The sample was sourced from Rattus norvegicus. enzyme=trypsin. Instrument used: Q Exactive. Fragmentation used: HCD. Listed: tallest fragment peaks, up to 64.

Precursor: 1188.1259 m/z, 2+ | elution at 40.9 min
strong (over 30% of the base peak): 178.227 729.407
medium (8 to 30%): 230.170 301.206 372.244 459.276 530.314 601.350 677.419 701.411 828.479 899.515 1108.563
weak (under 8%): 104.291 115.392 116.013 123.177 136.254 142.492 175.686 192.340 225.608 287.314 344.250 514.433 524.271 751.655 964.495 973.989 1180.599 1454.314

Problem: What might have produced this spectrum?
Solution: [+229.1629]-AASAAQVAPAEAPSC[+57.0215]SPFGK[+229.1629]
Conf.: confident, 99%

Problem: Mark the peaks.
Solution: 230.17 intact tag; 301.21 b1; 344.25 a2; 372.24 b2; 459.28 b3; 530.31 b4; 601.35 b5; 677.42 y4; 701.41 a6; 729.41 b6; 828.48 b7; 899.52 b8; 1108.56 y8

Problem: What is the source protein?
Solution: 55 kDa erythrocyte membrane protein (Mpp1, Q6F6B2), residues 229 to 248 (not unique: other genes encoding it, 1).